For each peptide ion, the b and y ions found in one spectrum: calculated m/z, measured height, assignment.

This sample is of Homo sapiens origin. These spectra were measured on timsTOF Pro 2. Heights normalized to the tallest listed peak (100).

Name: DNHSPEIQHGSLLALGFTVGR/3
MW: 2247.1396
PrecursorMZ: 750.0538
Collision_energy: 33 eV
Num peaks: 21
367.1360 100 b3
558.2469 72 b10 2+
579.3250 54 y5
601.7629 53 b11 2+
636.3464 88 y6
658.3049 94 b12 2+
664.3777 67 y13 2+
680.2634 100 b6
728.4070 93 y14 2+
749.4305 42 y7
750.3655 22 b14 2+
793.3475 36 b7
806.9075 48 b15 2+
820.4676 41 y8
897.9967 69 y17 2+
908.9525 96 b17 2+
921.4061 67 b8
933.5516 49 y9
941.5127 53 y18 2+
1010.0422 83 y19 2+
1133.6677 34 y11

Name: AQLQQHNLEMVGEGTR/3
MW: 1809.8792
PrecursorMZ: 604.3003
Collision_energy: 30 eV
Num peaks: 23
333.1881 50 y3
375.1842 31 y7 2+
462.2307 31 y4
467.2487 56 b8 2+
496.2475 47 y9 2+
519.2521 32 y5
531.7700 87 b9 2+
553.2690 49 y10 2+
597.2902 39 b10 2+
618.3206 100 y6
621.7984 31 y11 2+
706.3631 31 b6
749.3610 16 y7
749.8570 55 y13 2+
806.3990 47 y14 2+
820.4060 9 b7
878.4036 28 y8
933.4901 30 b8
991.4877 16 y9
1105.5306 5 y10
1193.5731 37 b10
1242.5896 25 y11
1370.6481 29 y12

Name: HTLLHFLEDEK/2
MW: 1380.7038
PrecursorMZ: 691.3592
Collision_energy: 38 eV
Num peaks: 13
352.1979 43 b3
391.1823 61 y3
465.2820 64 b4
520.2249 23 y4
602.3409 58 b5
633.3090 41 y5
749.4093 61 b6
780.3774 51 y6
917.4363 44 y7
1030.5204 100 y8
1106.5629 17 b9
1143.6045 54 y9
1244.6521 55 y10

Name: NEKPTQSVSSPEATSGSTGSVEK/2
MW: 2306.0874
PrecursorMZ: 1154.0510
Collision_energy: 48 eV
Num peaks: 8
375.2238 24 y3
570.2882 38 b5
851.4105 19 y9
1058.5112 24 b10
1152.5378 6 y12
1155.5641 100 b11
1249.5907 12 y13
1336.6227 3 y14

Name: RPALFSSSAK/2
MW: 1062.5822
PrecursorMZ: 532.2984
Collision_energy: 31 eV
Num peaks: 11
218.1499 68 y2
392.2140 91 y4
438.2823 53 b4
585.3508 43 b5
626.3144 32 y6
672.3828 28 b6
739.3985 26 y7
759.4148 100 b7
846.4468 36 b8
907.4883 44 y9
917.4839 62 b9

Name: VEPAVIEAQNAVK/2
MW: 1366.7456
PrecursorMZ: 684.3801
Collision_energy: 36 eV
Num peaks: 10
326.1711 39 b3
397.2082 34 b4
431.2613 55 y4
496.2766 42 b5
630.3569 100 y6
759.3995 70 y7
872.4836 79 y8
971.5520 80 y9
1042.5891 69 y10
1139.6418 46 y11

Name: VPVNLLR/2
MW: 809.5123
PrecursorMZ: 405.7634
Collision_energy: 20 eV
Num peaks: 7
288.2030 100 y2
401.2871 71 y3
515.3300 59 y4
523.3239 36 b5
614.3984 92 y5
636.4079 61 b6
711.4512 90 y6

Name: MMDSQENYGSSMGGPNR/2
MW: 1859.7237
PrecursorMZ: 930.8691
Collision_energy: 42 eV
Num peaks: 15
443.2361 61 y4
500.2576 70 y5
593.2058 57 b5
631.2980 47 y6
718.3301 46 y7
722.2484 43 b6
805.3621 45 y8
836.2913 58 b7
862.3836 77 y9
999.3546 27 b8
1025.4469 30 y10
1056.3761 42 b9
1139.4899 100 y11
1268.5325 16 y12
1396.5909 33 y13

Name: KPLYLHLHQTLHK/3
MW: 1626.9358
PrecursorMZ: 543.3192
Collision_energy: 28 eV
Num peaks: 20
284.1717 34 y2
376.7263 43 b6 2+
382.2141 59 y6 2+
397.2558 27 y3
498.3035 36 y4
502.3024 52 b4
563.8276 49 y9 2+
615.3865 60 b5
616.3510 32 b10 2+
626.3621 42 y5
645.3593 25 y10 2+
701.9013 46 y11 2+
741.4224 50 b12 2+
750.4277 100 y12 2+
752.4454 52 b6
763.4210 20 y6
865.5294 40 b7
876.5050 11 y7
1013.5639 24 y8
1126.6479 16 y9

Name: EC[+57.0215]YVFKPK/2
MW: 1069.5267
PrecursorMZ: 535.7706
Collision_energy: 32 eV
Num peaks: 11
244.1656 53 y2
290.0805 20 b2
372.2605 37 y3
453.1439 40 b3
519.3289 71 y4
552.2123 10 b4
618.3973 100 y5
781.4607 70 y6
827.3756 13 b6
924.4284 13 b7
941.4913 10 y7

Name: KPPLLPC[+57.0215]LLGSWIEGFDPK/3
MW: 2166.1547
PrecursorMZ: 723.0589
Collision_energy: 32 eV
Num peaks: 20
244.1656 42 y2
403.7333 77 b7 2+
436.2918 41 b4
460.2753 50 b8 2+
549.3759 73 b5
563.2824 22 y5
681.3586 56 y12 2+
681.8838 26 b12 2+
692.3250 45 y6
738.4258 75 b13 2+
805.4091 31 y7
806.4593 100 b7
919.5434 37 b8
962.5055 35 b17 2+
971.5108 39 y17 2+
991.4883 11 y8
1032.6274 44 b9
1078.5204 48 y9
1135.5419 35 y10
1248.6259 35 y11

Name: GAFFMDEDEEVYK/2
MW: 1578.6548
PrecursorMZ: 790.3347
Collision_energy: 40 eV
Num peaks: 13
276.1343 84 b3
310.1761 48 y2
409.2445 62 y3
423.2027 48 b4
538.2872 84 y4
554.2432 53 b5
667.3297 84 y5
669.2701 34 b6
782.3567 40 y6
911.3993 40 y7
1026.4263 100 y8
1157.4667 43 y9
1304.5352 61 y10

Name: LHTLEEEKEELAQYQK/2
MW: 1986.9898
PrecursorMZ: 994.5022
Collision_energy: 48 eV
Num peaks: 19
251.1503 59 b2
352.1979 36 b3
438.2347 34 y3
465.2820 50 b4
566.2933 67 y4
594.3246 61 b5
637.3304 100 y5
723.3672 56 b6
750.4145 76 y6
852.4098 26 b7
879.4570 11 y7
1008.4996 59 y8
1109.5474 58 b9
1136.5946 82 y9
1238.5900 32 b10
1265.6372 48 y10
1351.6740 53 b11
1394.6798 27 y11
1422.7111 20 b12